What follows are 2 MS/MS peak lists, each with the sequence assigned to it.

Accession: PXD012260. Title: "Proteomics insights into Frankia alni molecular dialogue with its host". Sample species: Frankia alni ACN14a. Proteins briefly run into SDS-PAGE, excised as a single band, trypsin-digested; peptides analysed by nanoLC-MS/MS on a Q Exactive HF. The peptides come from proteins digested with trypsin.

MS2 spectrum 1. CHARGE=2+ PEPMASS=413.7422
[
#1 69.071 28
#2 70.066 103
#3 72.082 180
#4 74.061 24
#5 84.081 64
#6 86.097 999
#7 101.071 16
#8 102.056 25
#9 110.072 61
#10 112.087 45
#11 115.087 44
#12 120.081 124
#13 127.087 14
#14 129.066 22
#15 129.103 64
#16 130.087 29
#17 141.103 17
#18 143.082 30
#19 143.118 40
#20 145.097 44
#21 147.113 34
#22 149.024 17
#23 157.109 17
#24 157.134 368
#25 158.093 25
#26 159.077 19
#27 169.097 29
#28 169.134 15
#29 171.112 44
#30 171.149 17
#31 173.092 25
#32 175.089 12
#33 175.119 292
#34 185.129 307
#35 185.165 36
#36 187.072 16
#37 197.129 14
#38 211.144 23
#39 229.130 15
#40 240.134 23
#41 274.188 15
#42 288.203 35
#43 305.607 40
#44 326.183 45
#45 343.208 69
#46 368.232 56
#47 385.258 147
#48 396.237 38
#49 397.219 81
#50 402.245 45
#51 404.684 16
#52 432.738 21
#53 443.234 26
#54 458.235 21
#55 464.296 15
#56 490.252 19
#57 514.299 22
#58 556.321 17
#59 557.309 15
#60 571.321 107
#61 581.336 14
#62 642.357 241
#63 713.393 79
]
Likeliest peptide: IAAGEPLR
Match probability: 90%
Intensity explained: 68%
Interpreted peaks: 70.07 -> imm(P) | 86.10 -> imm(L/I) | 101.07 -> internal AG-CO | 102.06 -> imm(E) | 112.09 -> imm(R-NH3) | 115.09 -> internal AA-CO | 129.07 -> internal AG | 143.08 -> internal AA | 157.11 -> y1-H2O | 157.13 -> a2 | 158.09 -> y1-NH3 | 159.08 -> internal GE-CO | 175.12 -> y1 | 185.13 -> b2 | 187.07 -> internal GE | 211.14 -> internal PL | 288.20 -> y2 | 368.23 -> y3-NH3 | 385.26 -> y3 | 514.30 -> y4 | 571.32 -> y5 | 642.36 -> y6 | 713.39 -> y7

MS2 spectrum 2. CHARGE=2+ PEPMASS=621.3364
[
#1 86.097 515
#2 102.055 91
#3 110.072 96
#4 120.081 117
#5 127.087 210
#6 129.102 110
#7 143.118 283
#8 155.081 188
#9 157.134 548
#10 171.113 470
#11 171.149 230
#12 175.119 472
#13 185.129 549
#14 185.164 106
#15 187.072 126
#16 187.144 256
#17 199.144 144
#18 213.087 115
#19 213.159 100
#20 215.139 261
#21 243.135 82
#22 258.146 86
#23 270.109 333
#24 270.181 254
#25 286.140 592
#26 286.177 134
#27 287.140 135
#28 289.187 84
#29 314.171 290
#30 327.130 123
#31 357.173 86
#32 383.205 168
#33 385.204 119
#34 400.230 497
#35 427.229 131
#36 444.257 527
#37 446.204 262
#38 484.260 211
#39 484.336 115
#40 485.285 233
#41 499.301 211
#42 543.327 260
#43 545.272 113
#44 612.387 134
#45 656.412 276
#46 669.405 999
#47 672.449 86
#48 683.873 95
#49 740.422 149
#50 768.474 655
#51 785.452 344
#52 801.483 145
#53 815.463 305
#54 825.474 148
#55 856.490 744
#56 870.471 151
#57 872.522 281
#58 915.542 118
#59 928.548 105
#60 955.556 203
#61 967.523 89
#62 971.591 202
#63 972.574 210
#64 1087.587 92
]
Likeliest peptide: GPDGFVGLVPAGR
Match probability: 99%
Intensity explained: 33%
Interpreted peaks: 86.10 -> imm(L/I) | 120.08 -> imm(F) | 127.09 -> a2 | 155.08 -> b2 | 175.12 -> y1 | 270.11 -> b3 | 270.18 -> internal VGL | 327.13 -> b4 | 383.21 -> y4-NH3 | 400.23 -> y4 | 499.30 -> y5 | 612.39 -> y6 | 669.41 -> y7 | 768.47 -> y8 | 915.54 -> y9 | 1087.59 -> y11
Probably mixed in: ADVVAELVPTAR/2 at m/z 620.85, with 187.07 -> b2 | 286.14 -> b3 | 444.26 -> y4 | 543.33 -> y5 | 656.41 -> y6 | 785.45 -> y7 | 856.49 -> y8 | 955.56 -> y9